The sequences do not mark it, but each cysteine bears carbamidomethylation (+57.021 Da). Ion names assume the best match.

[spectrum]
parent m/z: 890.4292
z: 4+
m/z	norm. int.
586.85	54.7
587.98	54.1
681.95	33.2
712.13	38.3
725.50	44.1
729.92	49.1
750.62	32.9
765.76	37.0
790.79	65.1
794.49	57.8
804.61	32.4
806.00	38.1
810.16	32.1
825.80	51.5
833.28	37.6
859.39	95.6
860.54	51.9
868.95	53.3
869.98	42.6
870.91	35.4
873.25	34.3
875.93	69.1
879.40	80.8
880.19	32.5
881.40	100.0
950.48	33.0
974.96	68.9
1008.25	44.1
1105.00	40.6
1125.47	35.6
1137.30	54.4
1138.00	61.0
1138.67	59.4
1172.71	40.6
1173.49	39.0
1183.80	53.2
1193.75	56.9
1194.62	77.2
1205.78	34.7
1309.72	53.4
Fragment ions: no ion series assigned
Proposed peptides: unassigned

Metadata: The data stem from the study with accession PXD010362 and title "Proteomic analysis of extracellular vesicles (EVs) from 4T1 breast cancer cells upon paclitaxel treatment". The sample analysed here came from Mus musculus. Conditions of this sample: strain: 4T1; material: extracellular vesicles; treatment: vehicle (cremophor); time: 72 h; medium: EV-depleted medium with 5% FBS. Acquisition was done on LTQ Orbitrap Elite. Low-resolution MS/MS; allow 0.5 m/z on fragment masses.